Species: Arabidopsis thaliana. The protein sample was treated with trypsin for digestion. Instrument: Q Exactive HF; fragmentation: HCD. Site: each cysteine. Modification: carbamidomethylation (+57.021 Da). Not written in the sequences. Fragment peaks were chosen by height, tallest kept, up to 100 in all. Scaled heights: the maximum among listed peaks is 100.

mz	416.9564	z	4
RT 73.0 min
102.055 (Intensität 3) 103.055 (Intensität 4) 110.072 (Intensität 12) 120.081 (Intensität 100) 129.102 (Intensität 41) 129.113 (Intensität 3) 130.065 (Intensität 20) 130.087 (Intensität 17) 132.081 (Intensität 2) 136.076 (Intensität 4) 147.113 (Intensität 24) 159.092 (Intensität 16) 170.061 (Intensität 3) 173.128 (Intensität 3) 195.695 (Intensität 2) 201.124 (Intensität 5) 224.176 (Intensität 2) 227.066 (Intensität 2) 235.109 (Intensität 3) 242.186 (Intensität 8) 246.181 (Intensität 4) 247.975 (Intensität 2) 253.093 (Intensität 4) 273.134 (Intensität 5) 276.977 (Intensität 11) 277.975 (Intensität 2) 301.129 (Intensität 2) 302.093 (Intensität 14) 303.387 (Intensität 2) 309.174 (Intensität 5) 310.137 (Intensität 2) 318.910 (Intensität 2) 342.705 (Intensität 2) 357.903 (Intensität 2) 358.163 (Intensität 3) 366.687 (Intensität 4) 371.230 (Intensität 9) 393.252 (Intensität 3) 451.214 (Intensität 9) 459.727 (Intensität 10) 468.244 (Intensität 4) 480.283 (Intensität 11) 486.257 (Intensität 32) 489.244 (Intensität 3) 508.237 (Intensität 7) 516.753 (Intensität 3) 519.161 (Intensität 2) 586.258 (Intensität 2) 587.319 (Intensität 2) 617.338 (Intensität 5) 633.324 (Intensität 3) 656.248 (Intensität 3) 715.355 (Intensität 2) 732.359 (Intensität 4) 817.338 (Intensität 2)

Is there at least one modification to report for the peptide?
Negative.

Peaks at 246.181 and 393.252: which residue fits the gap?
Gap: 147.071 | Match: phenylalanine (F) | Residue mass: 147.068

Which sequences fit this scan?
KLEDFNWDHSFVK [confident]

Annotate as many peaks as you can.
102.06 Imm-E; 110.07 Imm-H; 120.08 Imm-F; 129.10 y_1-H2O; 130.09 y_1-NH3; 147.11 y_1; 159.09 Imm-W; 224.18 b_2-H2O; 235.11 internal SF; 242.19 b_2; 246.18 y_2; 253.09 internal DH; 273.13 internal NW-CO; 301.13 internal NW; 309.17 y_5^2; 358.16 internal LED; 366.69 y_6^2; 371.23 b_3; 393.25 y_3; 451.21 y_7-NH3^2; 459.73 y_7^2; 468.24 b_4-H2O; 480.28 y_4; 486.26 b_4; 508.24 y_8-NH3^2; 516.75 y_8^2; 617.34 y_5; 633.32 b_5

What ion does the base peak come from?
The peak at m/z 120.081 is Imm-F: the immonium ion of phenylalanine.

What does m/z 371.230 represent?
m/z 371.230 is b_3: the first 3 residues (KLE), charge 1+.